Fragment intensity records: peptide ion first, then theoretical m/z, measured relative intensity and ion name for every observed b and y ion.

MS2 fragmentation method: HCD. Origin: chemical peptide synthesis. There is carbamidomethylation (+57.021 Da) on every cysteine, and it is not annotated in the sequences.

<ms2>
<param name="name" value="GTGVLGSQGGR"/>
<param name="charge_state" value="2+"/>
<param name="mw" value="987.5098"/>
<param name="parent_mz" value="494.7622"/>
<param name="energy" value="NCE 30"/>
<moz>159.076 175.119 216.098 232.140 289.162 315.166 337.683 387.217 417.220 428.250 504.252 561.274 674.358 773.426 830.448</moz>
<h>60 34 48 14 45 156 75 4 41 30 133 999 920 36 159</h>
<ion>"b2" "y1" "b3" "y2" "y3" "b4" "y7(2+)" "y8(2+)" "y4" "b5" "y5" "y6" "y7" "y8" "y9"</ion>
</ms2>

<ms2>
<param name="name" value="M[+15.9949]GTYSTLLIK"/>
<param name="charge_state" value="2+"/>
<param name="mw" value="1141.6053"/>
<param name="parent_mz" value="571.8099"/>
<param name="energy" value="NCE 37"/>
<moz>147.113 205.064 260.197 306.112 373.281 469.175 486.365 498.292 556.207 587.413 674.445 770.339 837.508 938.556 995.577</moz>
<h>764 999 589 197 335 19 169 10 23 195 542 9 404 89 106</h>
<ion>"y1" "b2" "y2" "b3" "y3" "b4" "y4" "y9(2+)" "b5" "y5" "y6" "b7" "y7" "y8" "y9"</ion>
</ms2>

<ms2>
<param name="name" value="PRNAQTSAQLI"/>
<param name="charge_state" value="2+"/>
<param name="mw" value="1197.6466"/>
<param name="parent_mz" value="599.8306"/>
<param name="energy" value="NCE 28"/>
<moz>132.102 245.186 254.161 284.154 334.677 368.204 373.245 378.193 413.712 439.241 477.741 531.314 534.283 567.300 632.361 668.347 755.379 826.417 954.475 1067.559</moz>
<h>76 258 24 7 12 7 26 75 128 27 999 7 307 127 8 88 73 325 757 106</h>
<ion>"y1" "y2" "b2" "b5(2+)" "b6(2+)" "b3" "y3" "b7(2+)" "b8(2+)" "b4" "b9(2+)" "y5" "b10(2+)" "b5" "y6" "b6" "b7" "b8" "b9" "b10"</ion>
</ms2>

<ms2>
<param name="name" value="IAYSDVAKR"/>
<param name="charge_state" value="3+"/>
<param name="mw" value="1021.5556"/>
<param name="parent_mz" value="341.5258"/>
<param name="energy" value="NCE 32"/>
<moz>175.119 185.128 237.163 303.214 338.193 374.251 419.725 473.319 588.346 675.378 838.442</moz>
<h>999 36 31 184 32 161 26 315 773 650 30</h>
<ion>"y1" "b2" "y4(2+)" "y2" "y6(2+)" "y3" "y7(2+)" "y4" "y5" "y6" "y7"</ion>
</ms2>

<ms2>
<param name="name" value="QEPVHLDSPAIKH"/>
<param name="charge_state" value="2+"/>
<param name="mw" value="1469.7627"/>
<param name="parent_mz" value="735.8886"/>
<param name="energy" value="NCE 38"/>
<moz>156.077 258.108 284.172 355.161 397.256 454.230 509.277 565.346 591.289 607.338 652.378 704.373 767.405 880.489 906.432 1017.548 1074.521 1187.605 1213.669</moz>
<h>999 68 107 38 20 9 65 40 19 16 46 21 27 42 12 45 18 14 19</h>
<ion>"y1" "b2" "y2" "b3" "y3" "b4" "y9(2+)" "y5" "b5" "y11(2+)" "y6" "b6" "y7" "y8" "b8" "y9" "b10" "b11" "y11"</ion>
</ms2>

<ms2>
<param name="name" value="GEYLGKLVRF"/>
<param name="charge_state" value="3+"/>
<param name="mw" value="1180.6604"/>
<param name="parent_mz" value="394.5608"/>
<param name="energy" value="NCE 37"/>
<moz>166.086 187.071 322.187 331.721 350.135 360.232 416.774 421.256 534.340 662.435 719.456 832.540</moz>
<h>39 146 102 33 11 107 86 311 800 138 999 175</h>
<ion>"y1" "b2" "y2" "y5(2+)" "b3" "y6(2+)" "y7(2+)" "y3" "y4" "y5" "y6" "y7"</ion>
</ms2>

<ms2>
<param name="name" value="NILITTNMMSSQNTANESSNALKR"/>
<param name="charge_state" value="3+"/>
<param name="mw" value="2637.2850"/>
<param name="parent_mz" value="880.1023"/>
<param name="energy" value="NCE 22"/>
<moz>175.119 228.134 303.214 341.218 388.225 454.302 487.335 509.767 545.286 555.350 595.810 652.831 656.398 716.861 760.377 770.441 775.442 803.893 869.413 901.481 934.933 991.955 1018.528 1042.478 1093.002 1149.544 1190.612 1206.086 1206.586</moz>
<h>26 632 7 721 6 234 5 9 7 75 8 15 12 16 38 12 16 118 189 30 110 204 15 275 999 686 12 714 902</h>
<ion>"y1" "b2" "y2" "b3" "y7(2+)" "b4" "y4" "y9(2+)" "y10(2+)" "b5" "y11(2+)" "y12(2+)" "b6" "y13(2+)" "y14(2+)" "b7" "y7" "y15(2+)" "y16(2+)" "b8" "y17(2+)" "y18(2+)" "y9" "y19(2+)" "y20(2+)" "y21(2+)" "y11" "y22(2+)" "b11"</ion>
</ms2>

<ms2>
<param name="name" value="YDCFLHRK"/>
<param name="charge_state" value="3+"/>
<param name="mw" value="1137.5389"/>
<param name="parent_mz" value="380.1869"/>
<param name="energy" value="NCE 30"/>
<moz>147.113 220.640 277.182 279.098 303.214 350.716 430.732 439.128 440.273 488.245 553.357 700.425</moz>
<h>78 86 100 72 334 216 738 52 999 952 906 857</h>
<ion>"y1" "y3(2+)" "y4(2+)" "b2" "y2" "y5(2+)" "y6(2+)" "b3" "y3" "y7(2+)" "y4" "y5"</ion>
</ms2>